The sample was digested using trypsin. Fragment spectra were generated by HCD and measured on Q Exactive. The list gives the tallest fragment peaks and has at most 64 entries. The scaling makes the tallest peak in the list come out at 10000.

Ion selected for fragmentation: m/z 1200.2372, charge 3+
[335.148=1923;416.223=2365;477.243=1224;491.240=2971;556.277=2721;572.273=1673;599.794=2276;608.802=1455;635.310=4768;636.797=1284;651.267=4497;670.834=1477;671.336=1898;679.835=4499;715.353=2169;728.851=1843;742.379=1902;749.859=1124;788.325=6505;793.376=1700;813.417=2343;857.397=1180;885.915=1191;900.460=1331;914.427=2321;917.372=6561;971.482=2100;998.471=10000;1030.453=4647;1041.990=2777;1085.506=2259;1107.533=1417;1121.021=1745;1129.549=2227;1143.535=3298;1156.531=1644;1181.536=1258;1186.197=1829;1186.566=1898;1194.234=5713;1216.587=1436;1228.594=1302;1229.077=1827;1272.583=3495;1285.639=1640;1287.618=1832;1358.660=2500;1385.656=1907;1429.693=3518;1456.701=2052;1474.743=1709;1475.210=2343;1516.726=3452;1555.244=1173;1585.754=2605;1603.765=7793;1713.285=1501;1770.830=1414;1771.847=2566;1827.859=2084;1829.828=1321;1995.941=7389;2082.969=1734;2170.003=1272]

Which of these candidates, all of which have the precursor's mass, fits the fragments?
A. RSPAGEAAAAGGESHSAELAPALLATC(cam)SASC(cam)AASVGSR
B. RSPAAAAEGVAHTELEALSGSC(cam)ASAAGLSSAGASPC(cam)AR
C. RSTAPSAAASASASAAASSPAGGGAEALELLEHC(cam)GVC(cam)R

Select C (RSTAPSAAASASASAAASSPAGGGAEALELLEHC(cam)GVC(cam)R). Looking at matched b and y ions, we get 0 for A, 0 for B and 48 for C.

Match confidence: near certain, 98%
Fragment ions: y19 2+ (998.471); b19 (1603.765); y19 (1995.941); y7 (917.372); y6 (788.325); precursor-H2O 3+ (1194.234); b15-H2O 2+ (635.310); y8 (1030.453); b16 2+ (679.835); y5 (651.267); b17 (1429.693); y10 (1272.583); b18 (1516.726); y9 (1143.535); y4 (491.240); y20 2+ (1041.990); b13-H2O 2+ (556.277); y13 (1585.754); b21 (1771.847); b16 (1358.660); b4 (416.223); b9 (813.417); y17 2+ (914.427); b14-H2O 2+ (599.794); y21 2+ (1085.506); b13 (1129.549); b17 2+ (715.353); b11 (971.482); y17 (1827.859); y12 (1456.701); y2 (335.148); y11 (1385.656); b8 (742.379); b7 (671.336); y12 2+ (728.851); b15 (1287.618); y22 2+ (1121.021); y20 (2082.969); b33 2+ (1474.743); y13 2+ (793.376); y9 2+ (572.273); y23 2+ (1156.531); y37-NH3 2+ (1713.285); b16-H2O 2+ (670.834); b14 2+ (608.802); b14 (1216.587); b27 2+ (1107.533); y16 (1770.830); b10 (900.460); b29 2+ (1228.594); y10 2+ (636.797); y21 (2170.003); b11-H2O 2+ (477.243); y16 2+ (885.915); y15 2+ (857.397); b18-H2O 2+ (749.859)